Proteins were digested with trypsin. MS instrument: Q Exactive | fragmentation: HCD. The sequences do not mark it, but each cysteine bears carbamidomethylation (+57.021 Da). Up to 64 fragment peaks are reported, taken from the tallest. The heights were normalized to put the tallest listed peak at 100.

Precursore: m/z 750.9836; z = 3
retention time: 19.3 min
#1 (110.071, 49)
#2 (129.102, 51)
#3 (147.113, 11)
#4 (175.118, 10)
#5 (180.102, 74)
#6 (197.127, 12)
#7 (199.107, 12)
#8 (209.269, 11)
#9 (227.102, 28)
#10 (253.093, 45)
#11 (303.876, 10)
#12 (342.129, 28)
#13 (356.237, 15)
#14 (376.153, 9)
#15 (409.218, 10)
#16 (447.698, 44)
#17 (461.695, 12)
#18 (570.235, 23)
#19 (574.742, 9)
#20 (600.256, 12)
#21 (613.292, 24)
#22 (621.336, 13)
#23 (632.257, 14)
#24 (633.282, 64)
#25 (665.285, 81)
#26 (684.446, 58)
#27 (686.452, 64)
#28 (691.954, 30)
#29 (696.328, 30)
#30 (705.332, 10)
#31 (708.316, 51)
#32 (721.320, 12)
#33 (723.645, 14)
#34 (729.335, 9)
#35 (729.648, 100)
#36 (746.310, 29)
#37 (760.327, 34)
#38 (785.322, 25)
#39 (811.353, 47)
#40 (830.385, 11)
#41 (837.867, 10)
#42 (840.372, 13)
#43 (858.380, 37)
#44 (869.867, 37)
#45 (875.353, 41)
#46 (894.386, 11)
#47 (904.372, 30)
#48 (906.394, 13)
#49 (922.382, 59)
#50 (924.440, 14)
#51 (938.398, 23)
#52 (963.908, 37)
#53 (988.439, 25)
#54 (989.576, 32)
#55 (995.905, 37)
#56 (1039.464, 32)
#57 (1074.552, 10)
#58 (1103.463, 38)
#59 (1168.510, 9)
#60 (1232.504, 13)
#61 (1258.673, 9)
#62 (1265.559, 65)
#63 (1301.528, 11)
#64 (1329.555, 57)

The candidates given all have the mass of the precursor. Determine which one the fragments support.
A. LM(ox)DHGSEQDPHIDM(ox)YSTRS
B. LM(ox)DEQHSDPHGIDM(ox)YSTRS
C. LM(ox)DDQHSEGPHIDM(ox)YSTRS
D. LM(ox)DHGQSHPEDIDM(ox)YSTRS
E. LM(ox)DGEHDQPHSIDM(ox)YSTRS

Option D: LM(ox)DHGQSHPEDIDM(ox)YSTRS. Matched b and y ions per candidate: 11 for A, 9 for B, 9 for C, 19 for D and 9 for E.

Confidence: 0.99
Annotation: 729.648 parent-CH4SO+++ | 665.285 y11++ | 1265.559 y11-CH4SO | 633.282 y11-CH4SO++ | 922.382 b8 | 1329.555 y11 | 110.071 H immonium | 811.353 y7-CH4SO | 875.353 y7 | 1103.463 y9 | 869.867 y15++ | 858.380 b8-CH4SO | 963.908 y17-CH4SO++ | 995.905 y17++ | 760.327 y6 | 1039.464 y9-CH4SO | 696.328 y6-CH4SO | 904.372 b8-H2O | 746.310 b13++ | 342.129 int. PED | 988.439 y8 | 785.322 b7 | 613.292 y5 | 938.398 y16++ | 570.235 b5 | 924.440 y8-CH4SO | 632.257 b11++ | 1232.504 y10 | 906.394 y16-CH4SO++ | 461.695 b8++ | 721.320 b7-CH4SO | 197.127 b2-CH4SO | 894.386 a8 | 837.867 y15-CH4SO++ | 376.153 b3 | 1168.510 y10-CH4SO | 574.742 b10++